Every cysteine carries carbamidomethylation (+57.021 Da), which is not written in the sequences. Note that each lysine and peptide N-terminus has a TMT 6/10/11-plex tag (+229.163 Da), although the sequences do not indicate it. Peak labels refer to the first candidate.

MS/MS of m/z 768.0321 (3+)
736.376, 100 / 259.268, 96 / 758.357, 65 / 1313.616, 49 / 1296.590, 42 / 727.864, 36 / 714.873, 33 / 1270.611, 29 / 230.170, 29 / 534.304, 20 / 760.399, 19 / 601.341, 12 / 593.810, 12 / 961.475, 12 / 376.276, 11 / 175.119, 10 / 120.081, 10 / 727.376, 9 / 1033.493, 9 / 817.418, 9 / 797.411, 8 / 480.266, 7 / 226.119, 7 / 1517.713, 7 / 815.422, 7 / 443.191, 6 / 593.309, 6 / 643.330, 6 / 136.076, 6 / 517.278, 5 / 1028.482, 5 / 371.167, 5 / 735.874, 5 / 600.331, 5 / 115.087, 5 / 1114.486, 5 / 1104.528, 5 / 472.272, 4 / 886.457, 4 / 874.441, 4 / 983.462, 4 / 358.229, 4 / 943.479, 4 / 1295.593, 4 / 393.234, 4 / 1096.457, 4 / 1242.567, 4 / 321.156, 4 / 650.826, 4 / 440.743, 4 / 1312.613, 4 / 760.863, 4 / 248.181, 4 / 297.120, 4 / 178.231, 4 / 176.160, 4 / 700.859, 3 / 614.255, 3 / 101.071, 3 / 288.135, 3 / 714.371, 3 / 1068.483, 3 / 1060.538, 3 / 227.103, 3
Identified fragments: 175.119 = y1+ +R | 534.304 = y4+ +PVY | 760.399 = y6+ +PE | 874.441 = y7+ +N | 961.475 = y8+ +S | 1060.538 = y9+ +V | 393.234 = b1+ +Y | 480.266 = b2+ +S | 643.330 = b3+ +Y | 758.357 = b4+ +D | 983.462 = b6+ +PQ | 321.156 = y2-NH3+ | 517.278 = y4-NH3+ | 101.071 = immonium Q | 136.076 = immonium Y | 230.170 = intact tag
Proposed peptide: YSYDPQSGDVSNPEPVYR [firm]
Modifications: only the fixed ones | Elemental formula: C99[13C]4H149N24[15N]O35 | Mass error: -0.3 ppm | Intensity explained: 25% | Protein match: Putative sugar lactone lactonase YvrE (yvrE, O34940) | Position in protein: 170-187 | Order not shown by the fragments: P5-Q6, S7-D9, P13-E14, P15-Y17

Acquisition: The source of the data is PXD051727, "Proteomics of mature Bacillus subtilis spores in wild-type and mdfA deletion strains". Sample organism: Bacillus subtilis PY79. The study asks how metabolic differentiation during sporulation, which depends on the mdfA (yjbA) gene, affects the proteome of mature Bacillus subtilis spores. Wild-type and mdfA deletion spores were labelled with two TMT10plex tags (129C and 130N), combined, and split into eight high-pH reversed-phase fractions. Sample conditions: strain: PY79; material: mature spores; extract: high pH reversed-phase peptide fraction; fraction: 2. Protein cleavage by trypsin. Mass spectrometer used: Orbitrap Fusion.